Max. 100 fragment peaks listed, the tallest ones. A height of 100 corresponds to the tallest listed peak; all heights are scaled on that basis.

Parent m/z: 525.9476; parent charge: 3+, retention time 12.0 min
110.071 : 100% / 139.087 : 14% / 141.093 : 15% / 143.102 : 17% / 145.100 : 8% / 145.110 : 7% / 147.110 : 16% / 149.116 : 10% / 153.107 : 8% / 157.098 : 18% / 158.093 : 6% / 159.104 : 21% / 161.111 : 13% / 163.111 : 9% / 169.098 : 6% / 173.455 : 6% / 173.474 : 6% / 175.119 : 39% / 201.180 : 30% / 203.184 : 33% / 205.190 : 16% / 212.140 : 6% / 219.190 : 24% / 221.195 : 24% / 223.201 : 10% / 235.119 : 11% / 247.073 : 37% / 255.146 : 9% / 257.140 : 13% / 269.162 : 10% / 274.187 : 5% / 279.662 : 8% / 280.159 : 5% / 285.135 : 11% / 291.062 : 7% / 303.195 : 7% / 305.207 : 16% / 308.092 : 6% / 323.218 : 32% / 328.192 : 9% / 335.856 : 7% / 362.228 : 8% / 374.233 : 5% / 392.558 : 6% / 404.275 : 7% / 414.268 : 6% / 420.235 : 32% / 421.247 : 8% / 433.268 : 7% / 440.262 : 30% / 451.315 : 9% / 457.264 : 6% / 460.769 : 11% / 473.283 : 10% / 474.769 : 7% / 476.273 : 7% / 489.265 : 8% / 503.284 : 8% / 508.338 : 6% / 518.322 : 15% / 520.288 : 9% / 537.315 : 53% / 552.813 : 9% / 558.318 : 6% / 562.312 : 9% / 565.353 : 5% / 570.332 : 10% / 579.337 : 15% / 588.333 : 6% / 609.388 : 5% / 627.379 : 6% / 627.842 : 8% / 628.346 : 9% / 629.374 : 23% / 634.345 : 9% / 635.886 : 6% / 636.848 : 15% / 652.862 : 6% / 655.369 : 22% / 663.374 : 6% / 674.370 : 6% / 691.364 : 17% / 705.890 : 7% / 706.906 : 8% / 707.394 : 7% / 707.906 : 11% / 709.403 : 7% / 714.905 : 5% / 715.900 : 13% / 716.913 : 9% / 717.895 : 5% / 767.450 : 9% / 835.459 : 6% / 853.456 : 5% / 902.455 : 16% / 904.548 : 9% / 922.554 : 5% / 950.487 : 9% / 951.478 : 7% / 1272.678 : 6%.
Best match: [+304.2054]-GGGTGGPNHPPAPR
P(correct): 0.99
Elemental formula: C60[13C]7H106N23[15N]O20; Calculated mass: 1574.8220 Da; Precursor error: -0.7 ppm; Explained intensity: 26%; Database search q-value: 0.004; Measured neutral mass: 1574.821 Da; Stretches of unproven order: T4-G5, P7-N8, P11-P13
Fragment matches: 175.12 [y1 +R]; 440.26 [y4 +PAP]; 537.32 [y5 +P]; 269.16 [y5(2+)]; 674.37 [y6 +H]; 362.23 [b1 +[+304.2054]-G]; 476.27 [b3 +GG]; 634.35 [b5 +TG]; 691.36 [b6 +G]; 902.46 [b8 +PN]; 158.09 [y1-NH3]; 255.15 [y2-NH3]; 520.29 [y5-NH3]; 663.37 [a6]; 110.07 [H immonium]

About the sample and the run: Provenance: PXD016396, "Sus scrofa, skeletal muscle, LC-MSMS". Sample origin: Sus scrofa domesticus. Recorded for this sample: run type: fraction series; strain: Duroc x Landrace x Large White crossbred; material: longissimus dorsi skeletal muscle; multiplexed diets: control (1.31% lysine), lysine deficiency (0.83% lysine), lysine rescue, pooled reference; fraction: 12. The enzyme used for digestion was trypsin. Spectra were acquired by HCD fragmentation; the instrument was Orbitrap Fusion.